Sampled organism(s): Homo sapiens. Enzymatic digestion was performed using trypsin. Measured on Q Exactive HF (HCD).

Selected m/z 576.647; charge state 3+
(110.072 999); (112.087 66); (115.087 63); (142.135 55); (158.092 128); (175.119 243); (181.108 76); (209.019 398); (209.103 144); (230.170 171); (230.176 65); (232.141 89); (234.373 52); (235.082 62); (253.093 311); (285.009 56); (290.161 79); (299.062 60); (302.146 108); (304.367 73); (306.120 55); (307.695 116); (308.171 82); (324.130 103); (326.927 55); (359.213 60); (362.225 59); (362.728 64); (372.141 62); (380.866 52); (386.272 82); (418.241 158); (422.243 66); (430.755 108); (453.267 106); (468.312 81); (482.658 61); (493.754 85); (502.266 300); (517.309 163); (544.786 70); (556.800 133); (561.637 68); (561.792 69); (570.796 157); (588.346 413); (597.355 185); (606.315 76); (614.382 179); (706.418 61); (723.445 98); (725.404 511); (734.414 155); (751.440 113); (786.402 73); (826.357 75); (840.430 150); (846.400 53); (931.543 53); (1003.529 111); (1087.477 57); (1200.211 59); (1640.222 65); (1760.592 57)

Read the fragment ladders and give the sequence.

The 3+ precursor at m/z 576.647 corresponds to a neutral mass of 1726.919 Da.

y ions in order from the C-terminus, measured from water plus a proton (19.018):
y1 175.119: +156.101 = R
y2 232.141: +57.022 = G
y4 418.241: +186.100 = perhaps S + V (order unknown)
y5 517.309: +99.068 = V
y6 588.346: +71.037 = A
y7 725.404: +137.058 = H
y8 840.430: +115.026 = D
Gap from the last y ion to MH+: 887.50 = residues left unassigned

b ions, from the N-terminus, starting at a proton (1.007):
b1 386.272: +385.265 = R with the terminal +229.16
b3 614.382: +228.110 = perhaps D + L/I, or E + V, or M + P (order unknown)
b4 751.440: +137.058 = H
b6 1003.529: +252.089 = perhaps D + H (order unknown)

Between the cleavages of b 751.440 and y 840.430, by the precursor mass: 137.06 = H

Result: [TMT6plex]-R[228.110 Da]HHDHAV[186.100 Da]GR, incomplete where a mass is shown.

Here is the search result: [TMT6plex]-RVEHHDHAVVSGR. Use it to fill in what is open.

- VE: calculated 228.111, observed 228.110
- VS: calculated 186.100, observed 186.100
Total: 1726.918 Da calculated, 1726.919 Da from the precursor.

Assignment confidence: secure, 99%
Marked peaks: 110.072 (H immonium), 112.087 (R-NH3 immonium), 158.092 (y_1-NH3), 175.119 (y_1), 181.108 (HA-CO internal), 209.103 (HA internal), 230.170 (intact tag), 232.141 (y_2), 253.093 (HD internal), 302.146 (y_3-NH3), 307.695 (b_3++), 308.171 (HAV internal), 324.130 (DHA internal), 386.272 (b_1), 418.241 (y_4), 468.312 (b_2-NH3), 493.754 (b_6-NH3++), 502.266 (b_6++), 517.309 (y_5), 561.792 (b_7-H2O++), 570.796 (b_7++), 588.346 (y_6), 597.355 (b_3-NH3), 606.315 (b_8++), 614.382 (b_3), 723.445 (a_4), 725.404 (y_7), 734.414 (b_4-NH3), 751.440 (b_4), 840.430 (y_8), 1003.529 (b_6)